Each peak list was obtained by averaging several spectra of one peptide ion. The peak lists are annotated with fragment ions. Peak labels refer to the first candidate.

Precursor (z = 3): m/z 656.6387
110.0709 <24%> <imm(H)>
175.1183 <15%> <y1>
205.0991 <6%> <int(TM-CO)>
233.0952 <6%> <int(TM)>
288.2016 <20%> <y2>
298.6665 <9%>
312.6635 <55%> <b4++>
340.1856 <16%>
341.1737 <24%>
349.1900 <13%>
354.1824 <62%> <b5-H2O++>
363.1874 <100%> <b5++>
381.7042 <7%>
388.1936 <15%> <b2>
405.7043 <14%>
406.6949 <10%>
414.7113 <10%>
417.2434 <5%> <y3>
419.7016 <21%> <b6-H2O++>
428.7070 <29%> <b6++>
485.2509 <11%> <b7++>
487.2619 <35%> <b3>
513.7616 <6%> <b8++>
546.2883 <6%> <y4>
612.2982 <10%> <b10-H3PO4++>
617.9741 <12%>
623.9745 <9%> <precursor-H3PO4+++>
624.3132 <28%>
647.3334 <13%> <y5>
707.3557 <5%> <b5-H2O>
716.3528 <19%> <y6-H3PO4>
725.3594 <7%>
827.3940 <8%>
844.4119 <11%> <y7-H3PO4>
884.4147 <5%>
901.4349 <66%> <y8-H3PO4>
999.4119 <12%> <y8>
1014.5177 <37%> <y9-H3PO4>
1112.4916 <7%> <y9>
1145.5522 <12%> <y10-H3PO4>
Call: [+144.1021]-NEVHTMLGQS[+79.9663]TEEIR (0.98)
Bonds covered: 12 of 14 | Protein: Apolipoprotein E (Apoe, P08226) | Residues: 130-144 | Taxon: Mus musculus | Order not shown by the fragments: N1-E2, Q9-S10

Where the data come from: Source species: Mus musculus. Fragmentation technique: HCD.